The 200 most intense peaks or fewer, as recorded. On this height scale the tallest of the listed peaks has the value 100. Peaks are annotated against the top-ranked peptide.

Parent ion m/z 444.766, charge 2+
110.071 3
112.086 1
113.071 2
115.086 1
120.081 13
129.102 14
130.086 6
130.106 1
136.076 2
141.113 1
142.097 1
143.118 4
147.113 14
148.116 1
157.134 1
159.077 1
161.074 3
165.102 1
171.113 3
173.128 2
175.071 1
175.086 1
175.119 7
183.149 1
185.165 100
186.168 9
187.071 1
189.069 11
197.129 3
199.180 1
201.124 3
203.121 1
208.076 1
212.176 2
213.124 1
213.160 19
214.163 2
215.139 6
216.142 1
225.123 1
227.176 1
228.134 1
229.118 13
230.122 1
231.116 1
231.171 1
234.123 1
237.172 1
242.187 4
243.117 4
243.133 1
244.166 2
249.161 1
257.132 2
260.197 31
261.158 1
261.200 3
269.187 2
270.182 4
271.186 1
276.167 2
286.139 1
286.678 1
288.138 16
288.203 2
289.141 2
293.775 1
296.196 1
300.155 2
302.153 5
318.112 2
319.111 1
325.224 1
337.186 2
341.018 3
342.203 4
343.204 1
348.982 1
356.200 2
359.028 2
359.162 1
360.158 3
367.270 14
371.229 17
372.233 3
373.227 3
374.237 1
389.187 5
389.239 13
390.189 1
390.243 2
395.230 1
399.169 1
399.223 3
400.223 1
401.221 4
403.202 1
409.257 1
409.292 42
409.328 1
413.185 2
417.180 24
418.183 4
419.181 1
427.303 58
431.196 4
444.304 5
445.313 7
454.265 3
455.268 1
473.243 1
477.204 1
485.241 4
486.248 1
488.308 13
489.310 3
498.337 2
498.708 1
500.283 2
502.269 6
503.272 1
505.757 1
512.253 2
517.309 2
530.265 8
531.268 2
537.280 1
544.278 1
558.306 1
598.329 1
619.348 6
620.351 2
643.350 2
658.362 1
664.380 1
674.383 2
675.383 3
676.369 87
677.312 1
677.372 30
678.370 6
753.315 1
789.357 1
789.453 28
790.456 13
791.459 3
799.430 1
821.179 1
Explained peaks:
y1: 147.11
y2: 260.20
y3: 389.24
y4: 488.31
y5: 619.35
y6: 676.37
y7: 789.45
y7 2+: 395.23
b2: 213.16
b3: 270.18
b4: 401.22
y1-H2O: 129.10
y1-NH3: 130.09
y3-H2O: 371.23
y6-H2O: 658.36
a2: 185.17
a3: 242.19
a4: 373.23
LG-CO internal: 143.12
GM-CO internal: 161.07
LG internal: 171.11
GM internal: 189.07
VE-CO internal: 201.12
MV-CO internal: 203.12
EL-CO internal: 215.14
EL-H2O internal: 225.12
VE internal: 229.12
MV internal: 231.12
EL internal: 243.13
GMV internal: 288.14
LGM internal: 302.15
VEL internal: 342.20
MVE internal: 360.16
GMVE internal: 417.18
MVEL internal: 473.24
y1-H2O M+1: 130.11
y1 M+1: 148.12
a2 M+1: 186.17
b2 M+1: 214.16
EL-CO internal M+1: 216.14
VE internal M+1: 230.12
y2 M+1: 261.20
b3 M+1: 271.19
GMV internal M+1: 289.14
VEL internal M+1: 343.20
y3-H2O M+1: 372.23
y3 M+1: 390.24
GMVE internal M+1: 418.18
y4 M+1: 489.31
y5 M+1: 620.35
y6 M+1: 677.37
y6 M+2: 678.37
y7 M+1: 790.46
y7 M+2: 791.46
Interpretation: VLGMVELK
Probability: 0.99
PTMs: none
Calculated monoisotopic mass: 887.5150 Da
Bonds covered: 7 of 7
Neutral mass: 887.517 Da

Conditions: The protein sample was treated with trypsin for digestion. Fragmentation by HCD; spectra measured on Orbitrap Exploris 480.